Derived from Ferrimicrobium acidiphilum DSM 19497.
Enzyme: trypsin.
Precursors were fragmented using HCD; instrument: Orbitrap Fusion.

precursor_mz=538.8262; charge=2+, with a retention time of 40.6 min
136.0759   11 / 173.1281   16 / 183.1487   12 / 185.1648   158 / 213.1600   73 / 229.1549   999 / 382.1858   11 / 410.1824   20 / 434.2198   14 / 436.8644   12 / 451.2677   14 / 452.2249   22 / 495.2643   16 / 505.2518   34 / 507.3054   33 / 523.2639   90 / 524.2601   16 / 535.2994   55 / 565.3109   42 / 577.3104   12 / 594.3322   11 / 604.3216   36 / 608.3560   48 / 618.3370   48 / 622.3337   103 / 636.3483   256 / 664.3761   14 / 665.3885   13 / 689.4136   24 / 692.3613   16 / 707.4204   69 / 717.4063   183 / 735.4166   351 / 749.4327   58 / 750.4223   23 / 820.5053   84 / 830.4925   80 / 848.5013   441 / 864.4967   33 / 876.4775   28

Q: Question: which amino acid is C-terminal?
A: Leucine or isoleucine, i.e. L/I.

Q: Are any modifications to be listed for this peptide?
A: Modifications to report: none.

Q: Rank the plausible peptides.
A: VLAGGHSLIPL - 99%

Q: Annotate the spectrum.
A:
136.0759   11 ? / 173.1281   16 ? / 183.1487   12 ? / 185.1648   158 a2 / 213.1600   73 b2 / 229.1549   999 y2 / 382.1858   11 ? / 410.1824   20 ? / 434.2198   14 ? / 436.8644   12 ? / 451.2677   14 internal HSLI / 452.2249   22 ? / 495.2643   16 ? / 505.2518   34 ? / 507.3054   33 a6 / 523.2639   90 ? / 524.2601   16 ? / 535.2994   55 b6 / 565.3109   42 ? / 577.3104   12 ? / 594.3322   11 ? / 604.3216   36 b7-H2O / 608.3560   48 ? / 618.3370   48 ? / 622.3337   103 b7 / 636.3483   256 ? / 664.3761   14 ? / 665.3885   13 ? / 689.4136   24 ? / 692.3613   16 ? / 707.4204   69 a8 / 717.4063   183 b8-H2O / 735.4166   351 b8 / 749.4327   58 ? / 750.4223   23 ? / 820.5053   84 a9 / 830.4925   80 b9-H2O / 848.5013   441 b9 / 864.4967   33 y9 / 876.4775   28 ?

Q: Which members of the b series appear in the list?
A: b2, b6, b7, b8 and b9.

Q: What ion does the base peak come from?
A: That peak, m/z 229.1549, is y2: the last 2 residues (PL), charge 1+.

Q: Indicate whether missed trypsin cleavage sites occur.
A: No missed sites.